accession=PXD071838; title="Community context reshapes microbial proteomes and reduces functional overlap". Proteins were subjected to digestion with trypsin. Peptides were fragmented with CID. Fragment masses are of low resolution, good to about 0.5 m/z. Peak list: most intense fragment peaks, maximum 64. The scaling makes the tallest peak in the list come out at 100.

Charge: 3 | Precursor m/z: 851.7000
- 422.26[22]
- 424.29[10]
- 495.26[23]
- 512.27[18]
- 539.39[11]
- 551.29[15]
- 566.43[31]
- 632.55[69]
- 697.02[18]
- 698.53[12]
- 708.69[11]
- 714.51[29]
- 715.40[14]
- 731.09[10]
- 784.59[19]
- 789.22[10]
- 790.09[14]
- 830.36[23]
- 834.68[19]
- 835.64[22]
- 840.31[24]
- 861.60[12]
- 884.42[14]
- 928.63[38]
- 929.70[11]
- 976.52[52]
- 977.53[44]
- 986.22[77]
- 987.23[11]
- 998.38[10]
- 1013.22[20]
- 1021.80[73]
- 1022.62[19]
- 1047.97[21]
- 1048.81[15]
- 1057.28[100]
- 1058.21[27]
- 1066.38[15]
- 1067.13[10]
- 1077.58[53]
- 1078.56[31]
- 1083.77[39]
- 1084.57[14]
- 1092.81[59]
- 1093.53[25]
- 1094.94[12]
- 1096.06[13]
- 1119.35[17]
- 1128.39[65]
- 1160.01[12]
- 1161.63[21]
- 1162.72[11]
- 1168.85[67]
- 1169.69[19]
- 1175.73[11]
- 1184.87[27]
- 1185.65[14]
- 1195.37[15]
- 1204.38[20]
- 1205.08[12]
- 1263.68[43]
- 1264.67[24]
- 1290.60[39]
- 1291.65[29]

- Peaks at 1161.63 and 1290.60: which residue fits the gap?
  The peaks are 128.97 apart, matching glutamate (E) with residue mass 129.04.

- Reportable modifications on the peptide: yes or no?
  Yep: oxidation on M17.

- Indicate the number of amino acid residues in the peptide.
  Residue count: 23.

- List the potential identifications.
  {"ANLAAAADGENYEWTDM(+15.99)YEGFAK": "99%"}

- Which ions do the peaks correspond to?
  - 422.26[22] y4
- 424.29[10] b5-NH3
- 495.26[23] n/a
- 512.27[18] n/a
- 539.39[11] y9²⁺
- 551.29[15] y5
- 566.43[31] b7-NH3
- 632.55[69] y10²⁺
- 697.02[18] y11²⁺
- 698.53[12] b8
- 708.69[11] n/a
- 714.51[29] y6
- 715.40[14] y6+i
- 731.09[10] n/a
- 784.59[19] n/a
- 789.22[10] n/a
- 790.09[14] n/a
- 830.36[23] n/a
- 834.68[19] n/a
- 835.64[22] y13²⁺
- 840.31[24] n/a
- 861.60[12] y7
- 884.42[14] b10
- 928.63[38] y15²⁺
- 929.70[11] n/a
- 976.52[52] y8
- 977.53[44] n/a
- 986.22[77] y16²⁺
- 987.23[11] n/a
- 998.38[10] n/a
- 1013.22[20] n/a
- 1021.80[73] y17²⁺
- 1022.62[19] n/a
- 1047.97[21] n/a
- 1048.81[15] n/a
- 1057.28[100] y18²⁺
- 1058.21[27] n/a
- 1066.38[15] n/a
- 1067.13[10] n/a
- 1077.58[53] y9
- 1078.56[31] y9+i
- 1083.77[39] n/a
- 1084.57[14] n/a
- 1092.81[59] y19²⁺
- 1093.53[25] n/a
- 1094.94[12] n/a
- 1096.06[13] n/a
- 1119.35[17] n/a
- 1128.39[65] y20²⁺
- 1160.01[12] n/a
- 1161.63[21] b12
- 1162.72[11] b12+i
- 1168.85[67] b21²⁺
- 1169.69[19] n/a
- 1175.73[11] n/a
- 1184.87[27] y21²⁺
- 1185.65[14] n/a
- 1195.37[15] n/a
- 1204.38[20] b22²⁺
- 1205.08[12] n/a
- 1263.68[43] y10
- 1264.67[24] y10+i
- 1290.60[39] b13
- 1291.65[29] b13+i